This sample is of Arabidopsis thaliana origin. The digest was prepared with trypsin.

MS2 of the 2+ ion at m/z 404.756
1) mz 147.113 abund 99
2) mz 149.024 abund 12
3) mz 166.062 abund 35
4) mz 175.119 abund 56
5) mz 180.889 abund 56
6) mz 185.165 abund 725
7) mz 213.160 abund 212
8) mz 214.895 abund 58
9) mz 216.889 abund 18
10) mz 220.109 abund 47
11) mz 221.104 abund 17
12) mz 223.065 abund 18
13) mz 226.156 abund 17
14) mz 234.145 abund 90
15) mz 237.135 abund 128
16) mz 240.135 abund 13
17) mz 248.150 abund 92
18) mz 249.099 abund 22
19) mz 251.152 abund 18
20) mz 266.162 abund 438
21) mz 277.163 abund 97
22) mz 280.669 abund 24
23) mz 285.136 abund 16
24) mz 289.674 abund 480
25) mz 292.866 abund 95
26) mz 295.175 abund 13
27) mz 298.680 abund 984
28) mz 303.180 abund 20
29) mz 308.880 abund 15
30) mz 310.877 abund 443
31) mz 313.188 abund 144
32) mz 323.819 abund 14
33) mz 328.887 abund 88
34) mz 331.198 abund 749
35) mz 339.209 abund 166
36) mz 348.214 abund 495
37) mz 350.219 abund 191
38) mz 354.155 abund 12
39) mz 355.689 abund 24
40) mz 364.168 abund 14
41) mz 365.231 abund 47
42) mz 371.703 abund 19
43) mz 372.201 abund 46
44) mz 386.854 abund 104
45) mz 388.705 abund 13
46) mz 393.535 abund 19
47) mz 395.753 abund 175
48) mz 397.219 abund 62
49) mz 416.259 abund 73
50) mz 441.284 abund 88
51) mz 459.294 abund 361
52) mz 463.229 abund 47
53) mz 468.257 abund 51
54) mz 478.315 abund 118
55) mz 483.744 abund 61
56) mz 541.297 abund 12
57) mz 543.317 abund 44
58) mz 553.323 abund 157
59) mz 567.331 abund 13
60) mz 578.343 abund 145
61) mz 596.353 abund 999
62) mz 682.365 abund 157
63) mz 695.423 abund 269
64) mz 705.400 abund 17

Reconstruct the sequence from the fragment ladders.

Precursor record: m/z 404.756 | charge 2+ | neutral mass 807.497 Da.

We read the y series from the C-terminus, starting from water plus a proton (19.018):
y1 147.113: +128.095 = K
y2 234.145: +87.032 = S
y3 331.198: +97.053 = P
y4 459.294: +128.096 = K
y5 596.353: +137.059 = H
y6 695.423: +99.070 = V
Taking the last y ion from MH+ leaves 113.08 = L/I

b fragments, read from the N-terminus, starting with one proton (1.007):
b2 213.160: +212.153 = a gap that fits L/I + V (order open)
b3 350.219: +137.059 = H
b4 478.315: +128.096 = K
The whole peptide (MH+ - H2O) lies 312.18 above the last b ion, matching an unread stretch

IVHKPSK matches; calculated mass 807.497 Da. The steps do not tell L from I, so the letters chosen there are not shown by the ladders.

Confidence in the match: confident
Fragment annotation:
ion	m/z
y1	147.113
a2	185.165
b2	213.160
internal-KP	226.156
y2	234.145
internal-VH	237.135
internal-HK	266.162
y5-H2O^2	289.674
y5^2	298.680
y3-H2O	313.188
y3	331.198
y6-H2O^2	339.209
y6^2	348.214
b3	350.219
internal-VHK	365.231
p-H2O^2	395.753
y4-H2O	441.284
y4	459.294
b4	478.315
y5-H2O	578.343
y5	596.353
y6	695.423